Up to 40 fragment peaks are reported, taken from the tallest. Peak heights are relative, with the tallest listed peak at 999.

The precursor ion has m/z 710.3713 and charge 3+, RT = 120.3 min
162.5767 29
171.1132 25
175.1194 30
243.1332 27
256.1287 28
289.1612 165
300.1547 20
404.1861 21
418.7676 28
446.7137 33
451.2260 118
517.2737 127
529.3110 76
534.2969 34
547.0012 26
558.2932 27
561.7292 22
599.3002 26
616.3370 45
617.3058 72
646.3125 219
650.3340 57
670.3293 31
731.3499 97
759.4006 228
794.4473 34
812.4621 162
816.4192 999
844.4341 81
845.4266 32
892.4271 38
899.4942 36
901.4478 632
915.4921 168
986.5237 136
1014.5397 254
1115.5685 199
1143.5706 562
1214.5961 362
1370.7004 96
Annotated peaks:
mz,ion
175.1194,y1
289.1612,y2
404.1861,y3
517.2737,y4
646.3125,y5
759.4006,y6
816.4192,y7
915.4921,y8
986.5237,y9
1115.5685,y10
558.2932,y10++
617.3058,b5
731.3499,b6
844.4341,b7
901.4478,b8
451.2260,b8++
1014.5397,b9
1143.5706,b10
1214.5961,b11
1370.7004,b13
243.1332,b4-NH3++
599.3002,b5-H2O
300.1547,b5-H2O++
171.1132,internal-LG
Putative peptide: RPFTDNLGLEAVGIELDNR (prob. 0.99)
Modified residues: none | Calculated mass: 2128.0913 Da | Residues whose order the peaks leave open: R1-D5

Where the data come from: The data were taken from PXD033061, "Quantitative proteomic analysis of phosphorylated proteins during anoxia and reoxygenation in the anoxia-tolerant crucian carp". The sample was sourced from Carassius carassius. Sample details: material: brain; extract: phosphopeptides (TiO2 enrichment). Proteolysis: trypsin. The data come from Q Exactive.